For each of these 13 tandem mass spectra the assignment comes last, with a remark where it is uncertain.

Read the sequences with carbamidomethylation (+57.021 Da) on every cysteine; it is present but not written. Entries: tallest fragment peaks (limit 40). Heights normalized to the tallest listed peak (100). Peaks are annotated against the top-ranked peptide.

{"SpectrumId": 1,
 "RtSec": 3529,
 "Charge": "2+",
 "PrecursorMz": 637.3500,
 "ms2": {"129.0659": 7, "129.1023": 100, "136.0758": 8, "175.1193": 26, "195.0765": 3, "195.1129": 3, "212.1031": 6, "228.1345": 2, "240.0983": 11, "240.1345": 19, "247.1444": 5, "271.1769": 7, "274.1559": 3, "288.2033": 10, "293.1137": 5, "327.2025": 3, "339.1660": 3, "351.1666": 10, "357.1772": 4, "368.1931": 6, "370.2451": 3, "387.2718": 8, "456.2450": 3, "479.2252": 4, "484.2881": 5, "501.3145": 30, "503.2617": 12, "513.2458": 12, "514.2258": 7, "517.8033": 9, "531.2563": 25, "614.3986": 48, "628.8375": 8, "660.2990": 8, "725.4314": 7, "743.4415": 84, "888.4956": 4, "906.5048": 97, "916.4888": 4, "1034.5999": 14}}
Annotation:
| m/z | ion |
|---|---|
| 175.1193 | y1 +R |
| 288.2033 | y2 +L |
| 387.2718 | y3 +V |
| 501.3145 | y4 +N |
| 614.3986 | y5 +I |
| 743.4415 | y6 +E |
| 906.5048 | y7 +Y |
| 1034.5999 | y8 +K |
| 517.8033 | y8^2 |
| 240.0983 | b2 +[Gln->pyro-Glu]-QQ |
| 368.1931 | b3 +K |
| 531.2563 | b4 +Y |
| 660.2990 | b5 +E |
| 271.1769 | y2-NH3 |
| 370.2451 | y3-NH3 |
| 484.2881 | y4-NH3 |
| 725.4314 | y6-H2O |
| 888.4956 | y7-H2O |
| 351.1666 | b3-NH3 |
| 513.2458 | b4-H2O |
| 514.2258 | b4-NH3 |
| 212.1031 | a2 |
| 503.2617 | a4 |
| 628.8375 | prec-NH3^2 |
| 228.1345 | internal-IN |
| 293.1137 | internal-YE |
| 327.2025 | internal-INV |
| 339.1660 | internal-EIN-H2O |
| 357.1772 | internal-EIN |
| 456.2450 | internal-EINV |
| 136.0758 | imm Y |
Shortlist:
* [Gln->pyro-Glu]-QQKYEINVLR (99%)

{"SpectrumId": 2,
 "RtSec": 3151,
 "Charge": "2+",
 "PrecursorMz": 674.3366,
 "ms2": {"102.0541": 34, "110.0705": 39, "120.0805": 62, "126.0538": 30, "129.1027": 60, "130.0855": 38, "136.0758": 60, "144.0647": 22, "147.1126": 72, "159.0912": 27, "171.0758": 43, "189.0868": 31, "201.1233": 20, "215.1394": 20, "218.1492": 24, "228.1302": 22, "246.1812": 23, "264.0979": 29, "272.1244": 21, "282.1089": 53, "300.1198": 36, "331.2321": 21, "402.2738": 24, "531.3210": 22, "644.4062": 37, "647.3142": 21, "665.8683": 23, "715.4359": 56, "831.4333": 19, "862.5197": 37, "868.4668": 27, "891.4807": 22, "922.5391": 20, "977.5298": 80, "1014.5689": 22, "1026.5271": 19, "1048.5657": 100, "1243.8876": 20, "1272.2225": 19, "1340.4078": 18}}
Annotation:
| m/z | ion |
|---|---|
| 147.1126 | y1 +K |
| 218.1492 | y2 +A |
| 331.2321 | y3 +L |
| 402.2738 | y4 +A |
| 531.3210 | y5 +E |
| 644.4062 | y6 +L |
| 715.4359 | y7 +A |
| 862.5197 | y8 +F |
| 977.5298 | y9 +D |
| 1048.5657 | y10 +A |
| 300.1198 | b2 +[Acetyl]-EQ |
| 129.1027 | y1-H2O |
| 130.0855 | y1-NH3 |
| 201.1233 | y2-NH3 |
| 282.1089 | b2-H2O |
| 144.0647 | a1 |
| 272.1244 | a2 |
| 102.0541 | imm E |
| 120.0805 | imm F |
Shortlist:
* [Acetyl]-EQADFALEALAK (45%)
* [Acetyl]-EQADFAIEALAK (45%)
Mass alone cannot separate the I and L versions.

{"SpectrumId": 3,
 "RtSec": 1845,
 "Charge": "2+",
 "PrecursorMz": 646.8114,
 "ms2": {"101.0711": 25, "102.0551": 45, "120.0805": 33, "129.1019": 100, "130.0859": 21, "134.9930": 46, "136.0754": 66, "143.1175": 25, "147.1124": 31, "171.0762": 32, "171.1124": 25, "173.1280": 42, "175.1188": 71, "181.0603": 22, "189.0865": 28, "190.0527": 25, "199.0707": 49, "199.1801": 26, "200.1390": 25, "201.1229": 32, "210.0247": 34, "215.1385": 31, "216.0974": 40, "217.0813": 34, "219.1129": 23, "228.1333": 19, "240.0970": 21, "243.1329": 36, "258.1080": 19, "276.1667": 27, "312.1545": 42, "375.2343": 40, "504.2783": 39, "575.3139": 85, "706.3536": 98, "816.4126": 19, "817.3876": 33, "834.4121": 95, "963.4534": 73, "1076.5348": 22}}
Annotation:
| m/z | ion |
|---|---|
| 175.1188 | y1 +R |
| 276.1667 | y2 +T |
| 375.2343 | y3 +V |
| 504.2783 | y4 +E |
| 575.3139 | y5 +A |
| 706.3536 | y6 +M |
| 834.4121 | y7 +Q |
| 963.4534 | y8 +Q[Deamidated] |
| 1076.5348 | y9 +L |
| 217.0813 | b2 +ES |
| 817.3876 | y7-NH3 |
| 199.0707 | b2-H2O |
| 312.1545 | b3-H2O |
| 102.0551 | a1 |
| 189.0865 | a2 |
| 173.1280 | internal-SL-CO |
| 201.1229 | internal-SL |
| 215.1385 | internal-LQ[Deamidated]-CO |
| 243.1329 | internal-LQ[Deamidated] |
| 258.1080 | internal-Q[Deamidated]Q |
| 101.0711 | imm Q |
Shortlist:
* ESLQ[Deamidated]QMAEVTR (99%)

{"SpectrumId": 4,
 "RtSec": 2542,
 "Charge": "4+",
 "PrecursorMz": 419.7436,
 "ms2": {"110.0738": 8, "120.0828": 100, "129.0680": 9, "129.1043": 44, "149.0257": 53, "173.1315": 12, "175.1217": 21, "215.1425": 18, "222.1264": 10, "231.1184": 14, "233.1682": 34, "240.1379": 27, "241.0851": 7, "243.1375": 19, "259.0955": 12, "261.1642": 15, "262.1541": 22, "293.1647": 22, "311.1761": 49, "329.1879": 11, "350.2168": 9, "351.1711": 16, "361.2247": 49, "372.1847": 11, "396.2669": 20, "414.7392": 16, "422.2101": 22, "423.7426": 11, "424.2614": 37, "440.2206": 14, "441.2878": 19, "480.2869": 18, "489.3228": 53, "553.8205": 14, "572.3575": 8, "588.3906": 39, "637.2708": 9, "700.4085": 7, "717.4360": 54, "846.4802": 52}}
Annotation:
| m/z | ion |
|---|---|
| 175.1217 | y1 +R |
| 262.1541 | y2 +S |
| 361.2247 | y3 +V |
| 489.3228 | y4 +K |
| 588.3906 | y5 +V |
| 717.4360 | y6 +E |
| 846.4802 | y7 +E |
| 423.7426 | y7^2 |
| 480.2869 | y8^2 +L |
| 553.8205 | y9^2 +F |
| 329.1879 | b3 +EKA |
| 700.4085 | y6-NH3 |
| 350.2168 | y6-H2O^2 |
| 414.7392 | y7-H2O^2 |
| 240.1379 | b2-H2O |
| 311.1761 | b3-H2O |
| 424.2614 | b4-H2O |
| 215.1425 | internal-LE-CO |
| 233.1682 | internal-FL-CO |
| 241.0851 | internal-EE-H2O |
| 243.1375 | internal-LE |
| 259.0955 | internal-EE |
| 261.1642 | internal-FL |
| 372.1847 | internal-LEE |
| 441.2878 | internal-KALQ |
| 120.0828 | imm F |
Shortlist:
* EKALQFLEEVKVSR (99%)

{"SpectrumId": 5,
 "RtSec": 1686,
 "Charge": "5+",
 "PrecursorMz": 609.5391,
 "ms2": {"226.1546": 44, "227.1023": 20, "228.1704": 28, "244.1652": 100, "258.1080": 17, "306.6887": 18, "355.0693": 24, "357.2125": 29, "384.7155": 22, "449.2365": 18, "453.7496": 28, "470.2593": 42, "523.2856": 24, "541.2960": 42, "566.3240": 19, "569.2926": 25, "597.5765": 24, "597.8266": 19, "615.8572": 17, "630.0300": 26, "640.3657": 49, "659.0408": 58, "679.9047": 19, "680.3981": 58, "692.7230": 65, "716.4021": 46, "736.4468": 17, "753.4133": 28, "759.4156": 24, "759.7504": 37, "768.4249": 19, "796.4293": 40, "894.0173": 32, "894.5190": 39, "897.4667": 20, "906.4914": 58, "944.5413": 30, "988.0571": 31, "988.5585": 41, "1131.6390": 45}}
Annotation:
| m/z | ion |
|---|---|
| 244.1652 | y2 +PK |
| 470.2593 | y4 +PE |
| 680.3981 | y6 +PI |
| 906.4914 | y8 +PE |
| 453.7496 | y8^2 |
| 1131.6390 | y10 +PK |
| 566.3240 | y10^2 |
| 615.8572 | y11^2 +V |
| 679.9047 | y12^2 +K |
| 736.4468 | y13^2 +L |
| 894.0173 | y16^2 +SDI |
| 944.5413 | y17^2 +T |
| 630.0300 | y17^3 |
| 988.0571 | y18^2 +S |
| 659.0408 | y18^3 |
| 692.7230 | y19^3 +T |
| 716.4021 | y20^3 +A |
| 759.4156 | y21^3 +E |
| 228.1704 | b2 +VK |
| 357.2125 | b3 +E |
| 541.2960 | b5 +PS |
| 640.3657 | b6 +V |
| 768.4249 | b7 +Q |
| 384.7155 | b7^2 |
| 897.4667 | b8 +E |
| 449.2365 | b8^2 |
| 226.1546 | y2-H2O |
| 523.2856 | b5-H2O |
| 227.1023 | internal-EP |
| 258.1080 | internal-QE |
| 759.7504 | y21^3+i |
| 894.5190 | y16^2+i |
| 988.5585 | y18^2+i |
Shortlist:
* VKEPSVQEATSTSDILKVPKPEPIPEPK (99%)

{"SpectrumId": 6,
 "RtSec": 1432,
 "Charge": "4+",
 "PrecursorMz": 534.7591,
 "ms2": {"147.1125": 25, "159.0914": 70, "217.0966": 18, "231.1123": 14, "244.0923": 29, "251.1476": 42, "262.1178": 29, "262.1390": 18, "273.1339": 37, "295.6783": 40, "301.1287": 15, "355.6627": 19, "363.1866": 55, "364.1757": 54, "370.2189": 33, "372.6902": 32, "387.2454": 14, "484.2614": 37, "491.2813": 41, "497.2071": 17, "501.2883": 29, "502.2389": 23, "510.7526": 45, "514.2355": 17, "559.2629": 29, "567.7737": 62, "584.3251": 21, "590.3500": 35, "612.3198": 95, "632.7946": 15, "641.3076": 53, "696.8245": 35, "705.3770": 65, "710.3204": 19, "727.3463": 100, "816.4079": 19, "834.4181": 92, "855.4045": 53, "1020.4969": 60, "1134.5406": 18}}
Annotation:
| m/z | ion |
|---|---|
| 147.1125 | y1 +K |
| 262.1390 | y2 +D |
| 363.1866 | y3 +T |
| 491.2813 | y4 +K |
| 590.3500 | y5 +V |
| 295.6783 | y5^2 |
| 705.3770 | y6 +D |
| 834.4181 | y7 +E |
| 1020.4969 | y8 +W |
| 510.7526 | y8^2 |
| 1134.5406 | y9 +N |
| 567.7737 | y9^2 |
| 641.3076 | y10^2 +F |
| 370.2189 | b4 |
| 484.2614 | b6 +GG |
| 612.3198 | b7 +Q |
| 727.3463 | b8 +D |
| 364.1757 | b8^2 |
| 855.4045 | b9 +Q |
| 816.4079 | y7-H2O |
| 502.2389 | y8-NH3^2 |
| 559.2629 | y9-NH3^2 |
| 632.7946 | y10-NH3^2 |
| 696.8245 | y11-NH3^2 |
| 710.3204 | b8-NH3 |
| 355.6627 | b8-NH3^2 |
| 584.3251 | a7 |
| 244.0923 | internal-QD |
| 262.1178 | internal-FN |
| 273.1339 | internal-NW-CO |
| 301.1287 | internal-NW |
| 159.0914 | imm W |
Shortlist:
* GGVRGGQDQFNWEDVKTDK (99%)

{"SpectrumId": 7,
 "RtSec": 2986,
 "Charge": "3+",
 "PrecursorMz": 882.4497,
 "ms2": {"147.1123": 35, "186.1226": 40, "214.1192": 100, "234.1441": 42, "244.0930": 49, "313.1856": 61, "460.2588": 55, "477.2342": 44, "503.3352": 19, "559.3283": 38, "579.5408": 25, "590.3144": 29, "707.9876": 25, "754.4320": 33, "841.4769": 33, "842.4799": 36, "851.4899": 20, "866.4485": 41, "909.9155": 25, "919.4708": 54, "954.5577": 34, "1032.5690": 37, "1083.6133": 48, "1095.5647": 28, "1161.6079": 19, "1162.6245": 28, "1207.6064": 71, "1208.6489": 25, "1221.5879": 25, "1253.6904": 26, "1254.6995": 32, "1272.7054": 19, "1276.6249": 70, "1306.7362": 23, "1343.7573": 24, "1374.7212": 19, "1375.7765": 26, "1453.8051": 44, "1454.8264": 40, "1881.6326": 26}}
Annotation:
| m/z | ion |
|---|---|
| 147.1123 | y1 +K |
| 234.1441 | y2 +S |
| 477.2342 | y4 +NE |
| 590.3144 | y5 +L |
| 754.4320 | b7 |
Shortlist:
* AAQDRVLSLETSVNELNSQLNESK (60%)

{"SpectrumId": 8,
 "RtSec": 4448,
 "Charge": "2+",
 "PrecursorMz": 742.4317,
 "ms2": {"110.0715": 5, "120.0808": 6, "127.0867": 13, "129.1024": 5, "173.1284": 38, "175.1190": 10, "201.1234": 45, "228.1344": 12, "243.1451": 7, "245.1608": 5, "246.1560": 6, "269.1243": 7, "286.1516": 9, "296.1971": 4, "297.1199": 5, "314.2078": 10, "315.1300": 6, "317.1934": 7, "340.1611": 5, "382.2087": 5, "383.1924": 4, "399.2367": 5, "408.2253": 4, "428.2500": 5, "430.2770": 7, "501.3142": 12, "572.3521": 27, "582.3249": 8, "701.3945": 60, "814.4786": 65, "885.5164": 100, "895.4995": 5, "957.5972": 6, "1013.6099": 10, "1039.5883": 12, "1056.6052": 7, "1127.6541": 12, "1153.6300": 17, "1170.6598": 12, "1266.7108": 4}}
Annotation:
| m/z | ion |
|---|---|
| 175.1190 | y1 +R |
| 246.1560 | y2 +A |
| 317.1934 | y3 +A |
| 430.2770 | y4 +L |
| 501.3142 | y5 +A |
| 572.3521 | y6 +A |
| 701.3945 | y7 +E |
| 814.4786 | y8 +I |
| 885.5164 | y9 +A |
| 1170.6598 | y11 +NK[Carbamyl] |
| 201.1234 | b2 +SL |
| 314.2078 | b3 +L |
| 428.2500 | b4 +N |
| 1039.5883 | y10-NH3 |
| 1153.6300 | y11-NH3 |
| 1266.7108 | y12-NH3 |
| 296.1971 | b3-H2O |
| 582.3249 | b5-NH3 |
| 173.1284 | a2 |
| 228.1344 | internal-LN |
| 243.1451 | internal-K[Carbamyl]A |
| 286.1516 | internal-NK[Carbamyl] |
| 399.2367 | internal-LNK[Carbamyl] |
Shortlist:
* SLLNK[Carbamyl]AIEAALAAR (99%)

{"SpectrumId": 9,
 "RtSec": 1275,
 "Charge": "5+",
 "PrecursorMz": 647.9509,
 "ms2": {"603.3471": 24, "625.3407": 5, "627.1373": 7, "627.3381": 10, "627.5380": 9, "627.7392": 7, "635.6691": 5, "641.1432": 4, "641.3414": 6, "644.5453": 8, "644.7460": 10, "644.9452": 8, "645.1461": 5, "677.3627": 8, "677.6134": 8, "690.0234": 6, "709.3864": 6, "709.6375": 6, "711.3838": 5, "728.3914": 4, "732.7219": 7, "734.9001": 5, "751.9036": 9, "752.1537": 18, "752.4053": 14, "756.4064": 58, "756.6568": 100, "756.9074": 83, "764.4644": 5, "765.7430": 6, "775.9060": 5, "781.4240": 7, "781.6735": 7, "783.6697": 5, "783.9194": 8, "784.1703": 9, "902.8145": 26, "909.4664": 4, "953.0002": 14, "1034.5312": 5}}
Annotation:
| m/z | ion |
|---|---|
| 764.4644 | y6 |
| 603.3471 | y10^2 |
| 711.3838 | y12^2 +SE |
| 775.9060 | y13^2 +E |
| 953.0002 | y16^2 +PEK |
| 635.6691 | y16^3 |
| 1034.5312 | y17^2 +Y |
| 690.0234 | y17^3 |
| 732.7219 | y18^3 +K |
| 765.7430 | y19^3 +V |
| 902.8145 | y23^3 |
| 644.5453 | prec-NH3^5 |
| 644.7460 | prec-NH3^5+i |
| 644.9452 | prec-NH3^5+2i |
| 645.1461 | prec-NH3^5+3i |
Shortlist:
* NVSTKPSNIVKYPEKESEPSEKIQKFTK (90%)

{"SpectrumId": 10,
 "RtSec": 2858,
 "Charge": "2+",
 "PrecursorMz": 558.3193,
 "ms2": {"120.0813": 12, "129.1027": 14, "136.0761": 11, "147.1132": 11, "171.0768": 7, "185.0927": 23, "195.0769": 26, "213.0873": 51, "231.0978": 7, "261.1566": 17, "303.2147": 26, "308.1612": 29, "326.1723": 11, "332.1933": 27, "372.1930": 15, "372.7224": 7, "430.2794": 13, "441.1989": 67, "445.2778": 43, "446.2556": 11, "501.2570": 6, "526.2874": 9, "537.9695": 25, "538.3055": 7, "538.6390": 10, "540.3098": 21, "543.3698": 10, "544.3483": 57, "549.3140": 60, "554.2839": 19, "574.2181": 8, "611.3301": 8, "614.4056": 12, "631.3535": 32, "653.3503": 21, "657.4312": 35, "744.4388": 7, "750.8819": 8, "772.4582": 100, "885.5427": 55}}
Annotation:
| m/z | ion |
|---|---|
| 147.1132 | y1 +K |
| 261.1566 | y2 +N |
| 332.1933 | y3 +A |
| 445.2778 | y4 +L |
| 544.3483 | y5 +V |
| 657.4312 | y6 +I |
| 772.4582 | y7 +D |
| 885.5427 | y8 +L |
| 231.0978 | b2 +[Acetyl]-ST |
| 129.1027 | y1-H2O |
| 213.0873 | b2-H2O |
| 326.1723 | b3-H2O |
| 441.1989 | b4-H2O |
| 554.2839 | b5-H2O |
| 653.3503 | b6-H2O |
| 549.3140 | prec-H2O^2 |
Shortlist:
* [Acetyl]-STLDIVLANK (99%)

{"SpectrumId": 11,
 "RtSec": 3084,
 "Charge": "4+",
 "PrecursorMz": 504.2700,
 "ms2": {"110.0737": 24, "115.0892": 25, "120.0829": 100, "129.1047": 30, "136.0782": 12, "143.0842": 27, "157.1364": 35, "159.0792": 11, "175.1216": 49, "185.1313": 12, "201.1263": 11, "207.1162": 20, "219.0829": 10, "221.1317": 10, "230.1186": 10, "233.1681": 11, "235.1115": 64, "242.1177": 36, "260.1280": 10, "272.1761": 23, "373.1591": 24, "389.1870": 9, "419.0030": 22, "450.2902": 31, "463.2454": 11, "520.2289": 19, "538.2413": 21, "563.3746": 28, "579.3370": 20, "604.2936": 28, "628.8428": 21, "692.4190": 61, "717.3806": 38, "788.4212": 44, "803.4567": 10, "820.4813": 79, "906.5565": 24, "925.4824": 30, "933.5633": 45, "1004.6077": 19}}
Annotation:
| m/z | ion |
|---|---|
| 175.1216 | y1 +R |
| 450.2902 | y3 +FK |
| 563.3746 | y4 +L |
| 692.4190 | y5 +E |
| 820.4813 | y6 +Q |
| 933.5633 | y7 +I |
| 1004.6077 | y8 +A |
| 219.0829 | b2 +MS |
| 538.2413 | b5 +ATF |
| 803.4567 | y6-NH3 |
| 373.1591 | b4-H2O |
| 520.2289 | b5-H2O |
| 157.1364 | internal-AI-CO |
| 159.0792 | internal-SA |
| 185.1313 | internal-AI |
| 242.1177 | internal-SAT-H2O |
| 260.1280 | internal-SAT |
| 120.0829 | imm F |
Shortlist:
* MSATFIGNSTAIQELFKR (60%)
* M[Oxidation]AATFIGNSTAIQELFKR (25%)
* MASTFIGNSTAIQELFKR (5%)
More than one sequence is compatible with the scan.

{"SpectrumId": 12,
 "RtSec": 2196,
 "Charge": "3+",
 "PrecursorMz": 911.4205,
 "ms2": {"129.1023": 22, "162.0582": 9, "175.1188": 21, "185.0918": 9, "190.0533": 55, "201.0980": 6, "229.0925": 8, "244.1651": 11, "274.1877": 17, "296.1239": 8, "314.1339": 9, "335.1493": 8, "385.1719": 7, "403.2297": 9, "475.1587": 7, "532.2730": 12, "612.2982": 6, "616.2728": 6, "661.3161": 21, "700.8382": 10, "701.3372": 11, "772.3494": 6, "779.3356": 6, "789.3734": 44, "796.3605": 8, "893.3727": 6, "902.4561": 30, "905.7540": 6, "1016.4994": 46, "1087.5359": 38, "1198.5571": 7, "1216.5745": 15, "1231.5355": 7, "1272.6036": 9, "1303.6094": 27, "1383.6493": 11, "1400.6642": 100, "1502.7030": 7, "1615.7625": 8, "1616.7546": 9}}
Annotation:
| m/z | ion |
|---|---|
| 175.1188 | y1 +R |
| 274.1877 | y2 +V |
| 403.2297 | y3 +E |
| 532.2730 | y4 +E |
| 661.3161 | y5 +E |
| 789.3734 | y6 +Q |
| 902.4561 | y7 +L |
| 1016.4994 | y8 +N |
| 1087.5359 | y9 +A |
| 1216.5745 | y10 +E |
| 1303.6094 | y11 +S |
| 1400.6642 | y12 +P |
| 700.8382 | y12^2 |
| 1615.7625 | y14 +NT |
| 190.0533 | b1 +[Acetyl]-M[Oxidation] |
| 475.1587 | b4 +NNG |
| 1231.5355 | b11 |
| 616.2728 | b11^2 |
| 772.3494 | y6-NH3 |
| 1383.6493 | y12-NH3 |
| 796.3605 | b8-CH4SO |
| 162.0582 | a1 |
| 185.0918 | internal-PS |
| 201.0980 | internal-NN-CO |
| 229.0925 | internal-NN |
| 296.1239 | internal-PSE-H2O |
| 314.1339 | internal-PSE |
| 385.1719 | internal-PSEA |
| 612.2982 | internal-PSEANL |
| 701.3372 | y12^2+i |
| 1616.7546 | y14+i |
Shortlist:
* [Acetyl]-M[Oxidation]NNGGKAEKENTPSEANLQEEEVR (99%)

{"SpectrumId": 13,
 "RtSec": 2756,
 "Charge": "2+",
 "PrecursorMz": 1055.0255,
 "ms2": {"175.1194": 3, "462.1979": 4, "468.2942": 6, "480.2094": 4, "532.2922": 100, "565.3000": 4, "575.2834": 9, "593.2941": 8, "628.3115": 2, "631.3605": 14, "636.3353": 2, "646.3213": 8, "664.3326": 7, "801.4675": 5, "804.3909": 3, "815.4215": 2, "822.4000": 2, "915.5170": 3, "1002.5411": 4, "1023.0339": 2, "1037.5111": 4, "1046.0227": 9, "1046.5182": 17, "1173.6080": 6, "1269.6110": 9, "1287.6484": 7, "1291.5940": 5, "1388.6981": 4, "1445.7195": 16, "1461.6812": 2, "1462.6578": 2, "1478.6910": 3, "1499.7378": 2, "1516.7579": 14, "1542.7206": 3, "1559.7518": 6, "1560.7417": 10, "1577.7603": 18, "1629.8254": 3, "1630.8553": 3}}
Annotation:
| m/z | ion |
|---|---|
| 175.1194 | y1 +R |
| 532.2922 | y4 +PM[Oxidation]L |
| 631.3605 | y5 +V |
| 801.4675 | y7 +GL |
| 915.5170 | y8 +N |
| 1002.5411 | y9 +S |
| 1173.6080 | y11 +GN |
| 1287.6484 | y12 +N |
| 1388.6981 | y13 +T |
| 1445.7195 | y14 +G |
| 1516.7579 | y15 +A |
| 815.4215 | y16^2 +I |
| 480.2094 | b5 |
| 593.2941 | b6 +I |
| 664.3326 | b7 +A |
| 822.4000 | b9 +GT |
| 1478.6910 | b16 |
| 1577.7603 | b17 +V |
| 468.2942 | y4-CH4SO |
| 1499.7378 | y15-NH3 |
| 462.1979 | b5-H2O |
| 575.2834 | b6-H2O |
| 646.3213 | b7-H2O |
| 804.3909 | b9-H2O |
| 1559.7518 | b17-H2O |
| 1560.7417 | b17-NH3 |
| 565.3000 | a6 |
| 636.3353 | a7 |
| 1046.0227 | prec-H2O^2 |
| 1046.5182 | prec-NH3^2 |
Shortlist:
* ATGSYIAGTNGNSNGLVPM[Oxidation]LR (99%)

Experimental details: Sample species: Homo sapiens. Digestion: trypsin. The spectra were recorded with HCD fragmentation.